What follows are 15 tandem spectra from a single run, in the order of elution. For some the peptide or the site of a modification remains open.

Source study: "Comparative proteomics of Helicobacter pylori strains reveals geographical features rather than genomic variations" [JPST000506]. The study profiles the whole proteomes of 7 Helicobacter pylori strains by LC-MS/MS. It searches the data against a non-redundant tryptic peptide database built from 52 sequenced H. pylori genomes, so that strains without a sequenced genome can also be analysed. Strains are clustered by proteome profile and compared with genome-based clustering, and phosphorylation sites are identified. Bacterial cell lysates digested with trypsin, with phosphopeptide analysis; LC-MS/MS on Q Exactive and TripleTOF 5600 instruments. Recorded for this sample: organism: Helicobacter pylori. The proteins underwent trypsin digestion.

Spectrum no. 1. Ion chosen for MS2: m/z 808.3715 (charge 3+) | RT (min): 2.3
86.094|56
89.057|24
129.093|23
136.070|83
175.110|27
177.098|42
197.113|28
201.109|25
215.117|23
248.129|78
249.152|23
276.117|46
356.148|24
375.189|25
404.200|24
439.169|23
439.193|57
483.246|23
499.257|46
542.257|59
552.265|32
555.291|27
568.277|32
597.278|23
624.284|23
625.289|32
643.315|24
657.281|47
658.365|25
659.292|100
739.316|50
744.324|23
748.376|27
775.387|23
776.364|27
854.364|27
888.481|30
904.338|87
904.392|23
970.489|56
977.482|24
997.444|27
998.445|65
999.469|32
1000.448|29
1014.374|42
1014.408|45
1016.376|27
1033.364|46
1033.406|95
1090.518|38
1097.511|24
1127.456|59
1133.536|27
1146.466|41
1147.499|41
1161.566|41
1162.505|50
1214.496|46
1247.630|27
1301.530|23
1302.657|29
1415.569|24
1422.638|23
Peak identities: 86.094 [Imm-L/I]; 175.110 [y1]; 215.117 [y2-NH3]; 499.257 [b4]; 542.257 [y4]; 657.281 [y5]; 659.292 [b5]; 739.316 [b6-NH3]; 776.364 [y12^2+]; 904.338 [y7]; 998.445 [b8]; 1016.376 [y8-NH3]; 1033.406 [y8]; 1133.536 [a9]; 1146.466 [y9]; 1161.566 [b9]; 1422.638 [y11]
Best match: RLNDC[Carbamidomethyl]PIEYLLESC[Carbamidomethyl]DFYGR at M+3
P(correct): 99%
Formula: C105H158N28O34S2
Backbone bonds with an ion: 11 of 18
Measured neutral mass: 2422.093 Da (M+3 peak)

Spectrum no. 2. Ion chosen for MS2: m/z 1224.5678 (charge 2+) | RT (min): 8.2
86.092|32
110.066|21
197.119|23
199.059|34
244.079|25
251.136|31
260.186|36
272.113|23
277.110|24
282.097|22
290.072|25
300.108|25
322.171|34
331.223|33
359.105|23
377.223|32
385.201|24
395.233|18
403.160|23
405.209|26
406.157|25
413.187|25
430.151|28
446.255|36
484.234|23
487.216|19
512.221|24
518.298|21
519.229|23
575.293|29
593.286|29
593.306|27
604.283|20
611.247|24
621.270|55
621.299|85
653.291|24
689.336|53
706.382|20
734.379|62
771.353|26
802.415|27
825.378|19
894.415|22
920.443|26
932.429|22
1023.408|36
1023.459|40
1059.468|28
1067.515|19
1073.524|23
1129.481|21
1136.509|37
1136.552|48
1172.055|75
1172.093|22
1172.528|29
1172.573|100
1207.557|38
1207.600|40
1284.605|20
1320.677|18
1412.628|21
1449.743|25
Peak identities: 86.092 [Imm-L/I]; 260.186 [y2]; 331.223 [y3]; 446.255 [y4]; 575.293 [y5]; 604.283 [y10^2+]; 621.299 [b10^2+]; 689.336 [y6]; 802.415 [y7]; 1059.468 [b17^2+]; 1207.600 [y10]; 1320.677 [y11]; 1449.743 [y12]
Best match: DMTIAH[Carbamidomethyl]LC[Carbamidomethyl]EIFEEINEDALK
P(correct): 25%
Not ruled out: D[Carbamidomethyl]MTIAHLC[Carbamidomethyl]EIFEEINEDALK - 5%
Same sequence; the site is what is uncertain.
Measured neutral mass: 2447.121 Da

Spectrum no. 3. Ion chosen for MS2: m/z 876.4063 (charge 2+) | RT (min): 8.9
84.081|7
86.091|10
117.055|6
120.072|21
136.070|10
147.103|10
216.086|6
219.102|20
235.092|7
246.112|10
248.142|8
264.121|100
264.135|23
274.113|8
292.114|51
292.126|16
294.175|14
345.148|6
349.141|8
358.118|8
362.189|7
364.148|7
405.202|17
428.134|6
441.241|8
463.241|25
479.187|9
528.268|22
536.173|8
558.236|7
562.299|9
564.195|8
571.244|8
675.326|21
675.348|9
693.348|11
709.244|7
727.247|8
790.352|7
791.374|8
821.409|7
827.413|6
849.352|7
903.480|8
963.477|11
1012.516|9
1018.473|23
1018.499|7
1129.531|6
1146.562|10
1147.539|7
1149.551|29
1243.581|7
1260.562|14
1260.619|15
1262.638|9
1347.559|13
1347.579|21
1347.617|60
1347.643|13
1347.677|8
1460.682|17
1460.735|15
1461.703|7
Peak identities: 84.081 [Imm-K-NH3]; 264.135 [a2]; 274.113 [b2-H2O]; 292.126 [b2]; 294.175 [y2]; 405.202 [b3]; 441.241 [y3]; 528.268 [y4]; 675.348 [y5]; 790.352 [y6]; 849.352 [b7]; 903.480 [y7]; 1018.499 [y8]; 1129.531 [y9-NH3]; 1146.562 [y9]; 1243.581 [y10-NH3]; 1260.562 [y10]; 1347.617 [y11]; 1460.682 [y12]; 1461.703 [y12 isotope]
Best match: [Carbamidomethyl]-SFLSNQDLDFSFFK
P(correct): 70%
Measured neutral mass: 1750.798 Da

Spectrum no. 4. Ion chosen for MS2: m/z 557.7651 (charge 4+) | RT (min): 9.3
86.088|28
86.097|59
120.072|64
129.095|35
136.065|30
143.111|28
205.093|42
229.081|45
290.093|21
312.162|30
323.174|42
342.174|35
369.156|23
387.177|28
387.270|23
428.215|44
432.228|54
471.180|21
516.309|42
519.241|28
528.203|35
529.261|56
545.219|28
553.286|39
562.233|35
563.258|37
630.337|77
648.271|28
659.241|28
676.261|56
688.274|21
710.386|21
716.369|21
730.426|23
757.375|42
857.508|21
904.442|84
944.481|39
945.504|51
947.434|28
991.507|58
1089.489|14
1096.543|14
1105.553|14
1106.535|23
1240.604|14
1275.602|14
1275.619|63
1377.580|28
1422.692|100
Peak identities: 86.097 [Imm-L/I]; 323.174 [y2-H2O]; 342.174 [b3]; 428.215 [y3]; 529.261 [y4]; 545.219 [b5-NH3]; 553.286 [y9^2+]; 676.261 [b6-NH3]; 757.375 [y6]; 904.442 [y7]; 991.507 [y8]; 1105.553 [y9]; 1106.535 [b10-NH3]; 1275.619 [y11]; 1422.692 [y12]
Best match: NNLYGMIFGLNSFDITSH[Carbamidomethyl]K
P(correct): 70%
Measured neutral mass: 2227.031 Da

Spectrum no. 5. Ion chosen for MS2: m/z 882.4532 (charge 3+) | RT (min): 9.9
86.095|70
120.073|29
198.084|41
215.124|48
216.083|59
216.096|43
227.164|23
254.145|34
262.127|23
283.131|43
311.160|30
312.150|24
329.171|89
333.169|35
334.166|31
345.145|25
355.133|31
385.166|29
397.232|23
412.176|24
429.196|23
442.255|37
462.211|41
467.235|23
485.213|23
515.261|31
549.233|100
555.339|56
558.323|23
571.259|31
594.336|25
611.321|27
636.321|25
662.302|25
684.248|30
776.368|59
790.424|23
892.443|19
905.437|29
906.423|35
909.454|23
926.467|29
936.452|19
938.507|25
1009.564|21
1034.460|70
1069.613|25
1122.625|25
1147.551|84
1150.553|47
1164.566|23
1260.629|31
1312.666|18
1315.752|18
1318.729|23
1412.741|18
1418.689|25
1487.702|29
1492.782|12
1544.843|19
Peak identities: 86.095 [Imm-L/I]; 198.084 [b2-H2O]; 216.096 [b2]; 262.127 [y2]; 311.160 [b3-H2O]; 312.150 [b3-NH3]; 329.171 [b3]; 333.169 [y3]; 442.255 [b4]; 555.339 [b5]; 776.368 [y7]; 905.437 [y8]; 1034.460 [y9]; 1069.613 [b10]; 1122.625 [b11-H2O]; 1147.551 [y10]; 1260.629 [y11]
Best match: NTILILTSNVASGVLLEEDLSQADK at M+2
P(correct): 65%
Not ruled out: NTILILTSN[Deamidated]VASGVLLEEDLSQADK at M+1 - 20%
Deamidation and a 13C precursor both add about 1 Da.
Protein: Chaperone protein ClpB (HK440_02210, A0AAE7ASE0)
Measured neutral mass: 2644.338 Da (M+2 peak)

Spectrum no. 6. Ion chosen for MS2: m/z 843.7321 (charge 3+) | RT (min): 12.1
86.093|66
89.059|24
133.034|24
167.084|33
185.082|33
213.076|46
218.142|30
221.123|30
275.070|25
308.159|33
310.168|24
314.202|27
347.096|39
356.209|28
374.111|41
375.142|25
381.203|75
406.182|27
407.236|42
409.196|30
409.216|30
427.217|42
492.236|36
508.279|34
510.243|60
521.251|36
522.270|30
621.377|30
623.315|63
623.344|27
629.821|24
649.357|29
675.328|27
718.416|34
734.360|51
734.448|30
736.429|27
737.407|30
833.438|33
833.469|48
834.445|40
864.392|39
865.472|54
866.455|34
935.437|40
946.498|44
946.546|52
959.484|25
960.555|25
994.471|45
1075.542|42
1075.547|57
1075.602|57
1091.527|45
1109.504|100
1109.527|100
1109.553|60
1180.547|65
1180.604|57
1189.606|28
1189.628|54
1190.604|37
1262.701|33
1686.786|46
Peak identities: 86.093 [Imm-L/I]; 218.142 [y2]; 308.159 [b3-H2O]; 347.096 [int. C[Carbamidomethyl]AD]; 374.111 [int. DEE]; 381.203 [y3]; 407.236 [int. IH[Carbamidomethyl]V]; 409.216 [b4-H2O]; 427.217 [b4]; 492.236 [y4-H2O]; 508.279 [int. TIH[Carbamidomethyl]V]; 510.243 [y4]; 522.270 [b5-H2O]; 623.344 [y5]; 675.328 [b11^2+]; 718.416 [y6-H2O]; 734.360 [b6]; 736.429 [y6]; 833.438 [b7]; 865.472 [y7]; 946.546 [b8]; 994.471 [y8]; 1075.602 [b9]; 1091.527 [y9-H2O]; 1109.527 [y9]; 1180.547 [y10]; 1189.628 [b10]
Best match: DPLTIH[Carbamidomethyl]VLENC[Carbamidomethyl]ADEELLEYAK
P(correct): 75%
Measured neutral mass: 2528.174 Da

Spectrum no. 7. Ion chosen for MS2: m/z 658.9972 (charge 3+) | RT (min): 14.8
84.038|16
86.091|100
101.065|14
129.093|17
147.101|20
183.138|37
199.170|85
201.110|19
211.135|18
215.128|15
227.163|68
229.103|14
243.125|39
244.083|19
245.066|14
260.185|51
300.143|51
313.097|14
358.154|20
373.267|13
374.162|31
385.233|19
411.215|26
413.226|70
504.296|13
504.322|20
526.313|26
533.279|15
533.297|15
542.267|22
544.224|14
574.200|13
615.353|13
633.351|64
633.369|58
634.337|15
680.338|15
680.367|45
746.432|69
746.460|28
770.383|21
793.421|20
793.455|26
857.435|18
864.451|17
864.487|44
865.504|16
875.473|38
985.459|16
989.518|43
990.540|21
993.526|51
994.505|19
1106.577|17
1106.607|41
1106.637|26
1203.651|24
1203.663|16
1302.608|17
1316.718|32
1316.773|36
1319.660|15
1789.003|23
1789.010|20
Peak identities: 199.170 [a2]; 260.185 [y2]; 358.154 [int. DIE]; 373.267 [y3]; 385.233 [a4]; 413.226 [b4]; 504.322 [y4]; 526.313 [b5]; 615.353 [y5-H2O]; 633.369 [y5]; 746.460 [y6]; 770.383 [b7]; 857.435 [b8]; 875.473 [y7]; 985.459 [b9]; 989.518 [y8]; 1302.608 [y11-NH3]; 1319.660 [y11]
Best match: ILADIEDSQNEIEMLLK at M+1
P(correct): 95%
Formula: C85H144N20O31S
Backbone bonds with an ion: 12 of 16
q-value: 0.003
Protein: Uncharacterized protein HP_1531 (HP_1531, P64665)
Measured neutral mass: 1973.970 Da (M+1 peak)

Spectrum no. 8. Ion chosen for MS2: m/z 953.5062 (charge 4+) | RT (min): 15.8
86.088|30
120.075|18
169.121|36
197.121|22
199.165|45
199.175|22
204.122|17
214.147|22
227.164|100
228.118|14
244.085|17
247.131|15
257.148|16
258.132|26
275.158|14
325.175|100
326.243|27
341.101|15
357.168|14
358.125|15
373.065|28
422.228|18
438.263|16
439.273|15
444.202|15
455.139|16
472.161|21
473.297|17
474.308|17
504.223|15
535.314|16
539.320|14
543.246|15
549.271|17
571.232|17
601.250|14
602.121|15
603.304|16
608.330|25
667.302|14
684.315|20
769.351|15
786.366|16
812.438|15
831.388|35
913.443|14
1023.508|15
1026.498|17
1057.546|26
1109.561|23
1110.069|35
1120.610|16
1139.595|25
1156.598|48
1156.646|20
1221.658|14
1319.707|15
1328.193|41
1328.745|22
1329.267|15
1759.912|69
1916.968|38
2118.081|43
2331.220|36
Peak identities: 199.175 [a2]; 227.164 [b2]; 258.132 [y2-NH3]; 275.158 [y2]; 326.243 [b3]; 357.168 [int. LNE]; 358.125 [int. NEN]; 422.228 [y3]; 438.263 [int. PVQL]; 439.273 [y7^2+]; 473.297 [b4]; 535.314 [y4]; 539.320 [int. PVQLT]; 812.438 [b7-NH3]; 1057.546 [b9]; 1109.561 [y19^2+]; 1110.069 [y19^2+ isotope]; 1120.610 [y9]; 1139.595 [b10-NH3]; 1156.646 [b10]; 1221.658 [y21-NH3^2+]; 1319.707 [y23-NH3^2+]; 1328.193 [y23^2+]; 1759.912 [b31-H2O^2+]; 1916.968 [y16]; 2331.220 [y20]
Best match: LIVFLNENNVPVQLTSISAPEHKFE[Carbamidomethyl]GLTQIFQK
P(correct): 20%
Not ruled out: LIVFLNENNVPVQLTSISAPEH[Carbamidomethyl]KFEGLTQIFQK - 10%
Same sequence; the site is what is uncertain.
Measured neutral mass: 3809.996 Da

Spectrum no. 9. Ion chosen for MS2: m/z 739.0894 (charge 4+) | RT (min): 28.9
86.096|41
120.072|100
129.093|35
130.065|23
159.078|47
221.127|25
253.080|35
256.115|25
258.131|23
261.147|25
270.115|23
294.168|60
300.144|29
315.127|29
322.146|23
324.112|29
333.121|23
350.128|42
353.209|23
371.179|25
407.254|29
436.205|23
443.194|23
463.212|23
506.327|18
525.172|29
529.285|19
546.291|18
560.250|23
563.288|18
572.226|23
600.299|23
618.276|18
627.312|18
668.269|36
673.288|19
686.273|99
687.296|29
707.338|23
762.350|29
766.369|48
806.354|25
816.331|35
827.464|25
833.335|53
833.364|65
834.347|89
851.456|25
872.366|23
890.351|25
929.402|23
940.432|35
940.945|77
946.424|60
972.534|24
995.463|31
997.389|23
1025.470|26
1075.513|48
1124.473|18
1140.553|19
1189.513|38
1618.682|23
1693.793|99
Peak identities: 86.096 [Imm-L/I]; 253.080 [b2]; 294.168 [y2]; 407.254 [y3]; 506.327 [y4]; 572.226 [b5]; 627.312 [y14^3+]; 668.269 [b6-H2O]; 686.273 [b6]; 707.338 [y11-H2O^2+]; 816.331 [b7-NH3]; 833.364 [b7]; 929.402 [b8-NH3]; 940.432 [y14^2+]; 940.945 [y14^2+ isotope]; 946.424 [b8]; 995.463 [y15-H2O^2+]; 1693.793 [y13]
Best match: DHATFNFLQWYVSEQH[Carbamidomethyl]EEEVLFK
P(correct): 20%
Not ruled out: DHATFNFLQWYVSE[Carbamidomethyl]QHEEEVLFK - 5%
Same sequence; the site is what is uncertain.
Measured neutral mass: 2952.328 Da

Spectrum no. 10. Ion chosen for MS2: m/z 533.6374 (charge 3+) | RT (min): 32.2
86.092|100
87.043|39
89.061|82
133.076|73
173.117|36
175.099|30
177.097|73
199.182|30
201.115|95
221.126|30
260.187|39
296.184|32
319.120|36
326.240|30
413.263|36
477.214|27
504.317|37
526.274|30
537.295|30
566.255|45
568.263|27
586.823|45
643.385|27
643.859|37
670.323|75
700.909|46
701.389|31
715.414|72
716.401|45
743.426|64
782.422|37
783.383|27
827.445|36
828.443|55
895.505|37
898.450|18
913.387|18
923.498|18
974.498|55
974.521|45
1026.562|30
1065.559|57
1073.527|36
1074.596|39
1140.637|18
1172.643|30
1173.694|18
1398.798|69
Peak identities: 260.187 [y2]; 326.240 [int. LIV]; 504.317 [y4]; 537.295 [y8^2+]; 586.823 [y9^2+]; 643.385 [y10^2+]; 743.426 [y12^2+]; 827.445 [y6]; 974.521 [y7]; 1172.643 [y9]; 1398.798 [y11]
Best match: LSLIVVFH[Carbamidomethyl]EIMLK
P(correct): 60%
Not ruled out: LSLIVVFHE[Carbamidomethyl]IMLK - 10%
Same sequence; the site is what is uncertain.
Measured neutral mass: 1597.890 Da

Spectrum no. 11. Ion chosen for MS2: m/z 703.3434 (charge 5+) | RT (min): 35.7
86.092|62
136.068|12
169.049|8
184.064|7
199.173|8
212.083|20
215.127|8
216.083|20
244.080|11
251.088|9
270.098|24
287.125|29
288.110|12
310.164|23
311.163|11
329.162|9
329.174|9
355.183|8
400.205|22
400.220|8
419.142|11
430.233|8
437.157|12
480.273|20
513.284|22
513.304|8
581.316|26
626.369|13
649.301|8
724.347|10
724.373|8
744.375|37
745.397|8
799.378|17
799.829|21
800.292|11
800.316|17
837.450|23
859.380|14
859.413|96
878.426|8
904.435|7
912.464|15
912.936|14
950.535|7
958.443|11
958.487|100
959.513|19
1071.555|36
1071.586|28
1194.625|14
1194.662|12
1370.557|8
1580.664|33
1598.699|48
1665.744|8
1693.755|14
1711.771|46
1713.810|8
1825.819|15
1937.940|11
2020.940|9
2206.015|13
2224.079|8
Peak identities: 86.092 [Imm-L/I]; 244.080 [b2]; 287.125 [int. TNA]; 310.164 [y2]; 311.163 [int. ITN-H2O]; 329.174 [int. ITN]; 400.205 [int. ITNA]; 437.157 [int. DYTG]; 480.273 [y4]; 581.316 [y5]; 744.375 [y6]; 859.413 [y7]; 958.487 [y8]; 1071.586 [y9]
Best match: [Carbamidomethyl]-EGMSQSNNPSKEELDLIITNALIVDYTGIYK
P(correct): 30%
Measured neutral mass: 3511.681 Da

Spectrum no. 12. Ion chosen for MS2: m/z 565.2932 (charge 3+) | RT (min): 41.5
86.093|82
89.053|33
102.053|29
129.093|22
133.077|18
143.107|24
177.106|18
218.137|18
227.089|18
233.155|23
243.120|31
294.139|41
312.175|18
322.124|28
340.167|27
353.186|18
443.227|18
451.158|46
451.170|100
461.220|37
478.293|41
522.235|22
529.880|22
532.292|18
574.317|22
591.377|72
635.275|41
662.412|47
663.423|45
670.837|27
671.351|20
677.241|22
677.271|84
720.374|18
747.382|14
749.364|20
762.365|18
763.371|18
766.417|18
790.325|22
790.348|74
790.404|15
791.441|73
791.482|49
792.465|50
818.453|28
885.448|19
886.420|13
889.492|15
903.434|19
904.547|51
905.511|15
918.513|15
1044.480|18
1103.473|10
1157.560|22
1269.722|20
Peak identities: 86.093 [Imm-L/I]; 102.053 [Imm-E]; 294.139 [a2]; 451.170 [b3]; 478.293 [y4]; 591.377 [y5]; 662.412 [y6]; 677.271 [b5]; 762.365 [a6]; 790.348 [b6]; 791.441 [y7]; 903.434 [b7]; 904.547 [y8]
Best match: [Carbamidomethyl]-TYEPEILEALFIAK
P(correct): 70%
Measured neutral mass: 1692.858 Da

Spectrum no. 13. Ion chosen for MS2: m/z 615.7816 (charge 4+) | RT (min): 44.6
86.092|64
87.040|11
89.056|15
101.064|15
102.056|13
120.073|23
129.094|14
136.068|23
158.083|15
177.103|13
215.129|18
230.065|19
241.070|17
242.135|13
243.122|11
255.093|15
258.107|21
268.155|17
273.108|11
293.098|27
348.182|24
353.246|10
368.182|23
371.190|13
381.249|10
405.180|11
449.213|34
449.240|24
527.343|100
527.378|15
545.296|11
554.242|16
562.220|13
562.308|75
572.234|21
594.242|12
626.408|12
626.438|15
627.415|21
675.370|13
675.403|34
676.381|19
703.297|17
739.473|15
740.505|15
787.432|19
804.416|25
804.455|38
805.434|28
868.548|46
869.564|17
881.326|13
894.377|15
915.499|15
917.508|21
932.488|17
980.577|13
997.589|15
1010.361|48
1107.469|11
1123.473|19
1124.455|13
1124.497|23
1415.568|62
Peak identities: 102.056 [Imm-E]; 348.182 [y3]; 371.190 [int. ELQ]; 449.240 [y4]; 545.296 [y5-NH3]; 554.242 [b5-H2O]; 562.220 [b9^2+]; 562.308 [y5]; 572.234 [b5]; 675.403 [y6]; 787.432 [y7-NH3]; 804.455 [y7]; 881.326 [b7]; 915.499 [y8-NH3]; 932.488 [y8]; 1010.361 [b8]; 1123.473 [b9]; 1415.568 [b11]
Best match: NDDNIDH[Carbamidomethyl]EIYELQEILTNSK
P(correct): 35%
Not ruled out: [Carbamidomethyl]-NDDNIDHEIYELQEILTNSK - 15%; NDDNID[Carbamidomethyl]HEIYELQEILTNSK - 10%; NDD[Carbamidomethyl]NIDHEIYELQEILTNSK - 5%
Same sequence; the site is what is uncertain.
Measured neutral mass: 2459.097 Da

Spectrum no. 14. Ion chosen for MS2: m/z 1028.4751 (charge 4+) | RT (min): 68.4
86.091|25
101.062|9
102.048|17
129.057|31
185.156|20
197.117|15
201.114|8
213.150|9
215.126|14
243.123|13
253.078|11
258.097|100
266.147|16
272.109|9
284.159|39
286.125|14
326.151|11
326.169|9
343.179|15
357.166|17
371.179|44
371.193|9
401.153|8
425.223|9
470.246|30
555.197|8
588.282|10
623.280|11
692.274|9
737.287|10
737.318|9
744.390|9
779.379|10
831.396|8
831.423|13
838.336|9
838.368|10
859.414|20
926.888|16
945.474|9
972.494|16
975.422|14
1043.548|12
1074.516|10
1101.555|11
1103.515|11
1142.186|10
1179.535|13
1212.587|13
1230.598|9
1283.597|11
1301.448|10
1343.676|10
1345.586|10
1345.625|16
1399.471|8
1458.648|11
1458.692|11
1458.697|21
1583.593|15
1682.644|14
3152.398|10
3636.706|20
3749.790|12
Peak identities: 258.097 [b3]; 284.159 [y2]; 371.193 [b4]; 470.246 [b5]; 623.280 [y5]; 737.318 [y6]; 838.368 [y7]; 926.888 [y17^2+]; 975.422 [y8]; 1583.593 [y14]; 1682.644 [y15]
Best match: GAEIVLD[Carbamidomethyl]GVEYMVLELEDILGIVGSGSC[Carbamidomethyl]C[Carbamidomethyl]HTNSHDHK
P(correct): 10%
Not ruled out: GAEIVLDGVEYMVLELED[Carbamidomethyl]ILGIVGSGSC[Carbamidomethyl]C[Carbamidomethyl]HTNSHDHK - 5%; GAEIVLDGVE[Carbamidomethyl]YMVLELEDILGIVGSGSC[Carbamidomethyl]C[Carbamidomethyl]HTNSHDHK - 5%; GAEIVLDGVEYMVLE[Carbamidomethyl]LEDILGIVGSGSC[Carbamidomethyl]C[Carbamidomethyl]HTNSHDHK - 5%
Same sequence; the site is what is uncertain.
Measured neutral mass: 4109.871 Da

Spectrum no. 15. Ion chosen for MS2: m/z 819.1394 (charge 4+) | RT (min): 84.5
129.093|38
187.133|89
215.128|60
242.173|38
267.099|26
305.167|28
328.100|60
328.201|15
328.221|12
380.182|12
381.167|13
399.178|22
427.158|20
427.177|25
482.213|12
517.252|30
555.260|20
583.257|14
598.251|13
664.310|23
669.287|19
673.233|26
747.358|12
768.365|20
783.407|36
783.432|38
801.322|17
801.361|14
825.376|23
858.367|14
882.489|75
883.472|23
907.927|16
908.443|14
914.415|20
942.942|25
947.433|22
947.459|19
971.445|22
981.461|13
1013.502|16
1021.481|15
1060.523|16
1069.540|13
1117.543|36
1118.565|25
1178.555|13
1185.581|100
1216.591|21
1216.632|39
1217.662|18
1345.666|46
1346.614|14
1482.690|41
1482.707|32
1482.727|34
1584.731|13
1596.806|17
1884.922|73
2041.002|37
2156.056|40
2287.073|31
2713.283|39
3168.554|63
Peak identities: no ion series assigned
Best match: unidentified
Measured neutral mass: 3272.528 Da